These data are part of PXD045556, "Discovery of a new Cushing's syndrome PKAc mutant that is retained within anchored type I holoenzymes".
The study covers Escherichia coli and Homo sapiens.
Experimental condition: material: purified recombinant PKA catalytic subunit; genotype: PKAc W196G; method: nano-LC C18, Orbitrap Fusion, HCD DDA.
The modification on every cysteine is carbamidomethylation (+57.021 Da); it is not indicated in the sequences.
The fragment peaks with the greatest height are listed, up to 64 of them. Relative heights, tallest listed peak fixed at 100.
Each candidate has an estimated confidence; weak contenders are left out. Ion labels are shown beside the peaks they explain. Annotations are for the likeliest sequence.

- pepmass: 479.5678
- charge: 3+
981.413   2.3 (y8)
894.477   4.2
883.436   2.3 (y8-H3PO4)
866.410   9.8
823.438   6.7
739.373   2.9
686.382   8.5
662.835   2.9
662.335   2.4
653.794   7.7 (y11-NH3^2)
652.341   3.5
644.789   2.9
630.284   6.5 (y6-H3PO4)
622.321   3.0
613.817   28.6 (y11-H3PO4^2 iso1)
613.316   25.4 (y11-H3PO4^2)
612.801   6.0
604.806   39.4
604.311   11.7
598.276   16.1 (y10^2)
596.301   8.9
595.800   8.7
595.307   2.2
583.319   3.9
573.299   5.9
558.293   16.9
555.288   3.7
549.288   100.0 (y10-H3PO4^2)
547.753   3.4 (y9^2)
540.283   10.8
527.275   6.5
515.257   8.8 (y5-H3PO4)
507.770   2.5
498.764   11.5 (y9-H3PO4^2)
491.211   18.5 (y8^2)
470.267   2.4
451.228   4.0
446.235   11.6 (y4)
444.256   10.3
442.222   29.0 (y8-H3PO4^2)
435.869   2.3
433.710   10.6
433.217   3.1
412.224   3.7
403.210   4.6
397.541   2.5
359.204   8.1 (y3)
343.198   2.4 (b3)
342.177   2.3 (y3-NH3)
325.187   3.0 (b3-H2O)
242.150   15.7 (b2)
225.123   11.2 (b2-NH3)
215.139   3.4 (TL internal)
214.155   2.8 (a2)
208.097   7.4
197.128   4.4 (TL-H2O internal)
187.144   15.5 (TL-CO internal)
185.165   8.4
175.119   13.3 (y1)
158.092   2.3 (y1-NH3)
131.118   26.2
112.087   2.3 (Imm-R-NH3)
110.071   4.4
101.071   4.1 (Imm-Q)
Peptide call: LQTLPRDS[Phospho]SPSR (leaning); alternatively LQTLPRDSS[Phospho]PSR (doubtful)
Measured neutral mass: 1435.682 Da